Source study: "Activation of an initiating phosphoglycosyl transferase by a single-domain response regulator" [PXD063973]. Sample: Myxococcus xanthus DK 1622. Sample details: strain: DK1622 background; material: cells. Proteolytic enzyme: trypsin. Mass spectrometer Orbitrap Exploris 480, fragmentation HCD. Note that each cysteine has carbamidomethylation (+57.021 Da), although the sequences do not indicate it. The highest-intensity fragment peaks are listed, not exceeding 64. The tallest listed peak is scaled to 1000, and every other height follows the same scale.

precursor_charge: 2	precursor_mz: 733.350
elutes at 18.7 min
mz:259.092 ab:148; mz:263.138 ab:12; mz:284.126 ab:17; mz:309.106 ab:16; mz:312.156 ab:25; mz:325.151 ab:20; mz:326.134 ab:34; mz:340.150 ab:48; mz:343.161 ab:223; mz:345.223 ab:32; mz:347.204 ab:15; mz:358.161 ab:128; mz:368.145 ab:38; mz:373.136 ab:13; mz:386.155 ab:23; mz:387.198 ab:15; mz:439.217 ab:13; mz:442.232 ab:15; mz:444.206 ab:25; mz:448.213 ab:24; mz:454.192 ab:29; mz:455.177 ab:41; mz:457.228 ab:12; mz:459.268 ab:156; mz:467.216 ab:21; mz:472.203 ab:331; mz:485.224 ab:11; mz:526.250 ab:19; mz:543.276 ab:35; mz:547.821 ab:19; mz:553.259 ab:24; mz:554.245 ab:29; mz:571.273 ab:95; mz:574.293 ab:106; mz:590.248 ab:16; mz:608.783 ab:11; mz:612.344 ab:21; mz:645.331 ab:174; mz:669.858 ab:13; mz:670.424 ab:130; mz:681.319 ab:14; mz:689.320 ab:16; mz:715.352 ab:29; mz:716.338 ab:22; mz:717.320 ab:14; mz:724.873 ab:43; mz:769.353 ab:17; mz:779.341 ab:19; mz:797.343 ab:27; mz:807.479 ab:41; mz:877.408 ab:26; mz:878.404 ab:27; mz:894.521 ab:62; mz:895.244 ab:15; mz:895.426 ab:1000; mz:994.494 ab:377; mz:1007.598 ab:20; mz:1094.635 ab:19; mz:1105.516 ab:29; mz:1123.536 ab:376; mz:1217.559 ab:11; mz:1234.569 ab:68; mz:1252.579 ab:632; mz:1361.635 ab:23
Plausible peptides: {"NVEEVYSADNGLR": "confident, 99%"}
Monoisotopic mass: 1464.6845 Da
Matched intensity: 84%
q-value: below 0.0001
Organism: Myxococcus xanthus
Stretches of unproven order: N1-V2, Y6-S7, G11-R13
Fragment ions: y3 at 345.223, y4 at 459.268, y5 at 574.293, y6 at 645.331, y8 at 895.426, y8++ at 448.213, y9 at 994.494, y10 at 1123.536, y11 at 1252.579, b3 at 343.161, b4 at 472.203, b5 at 571.273, y8-H2O at 877.408, y8-NH3 at 878.404, y10-H2O at 1105.516, y11-H2O at 1234.569, b3-H2O at 325.151, b3-NH3 at 326.134, b4-H2O at 454.192, b4-NH3 at 455.177, b5-H2O at 553.259, b5-NH3 at 554.245, a4 at 444.206, a5 at 543.276, int. EE at 259.092, int. VY at 263.138, int. VEE-H2O at 340.150, int. VEE at 358.161, int. VEEV at 457.228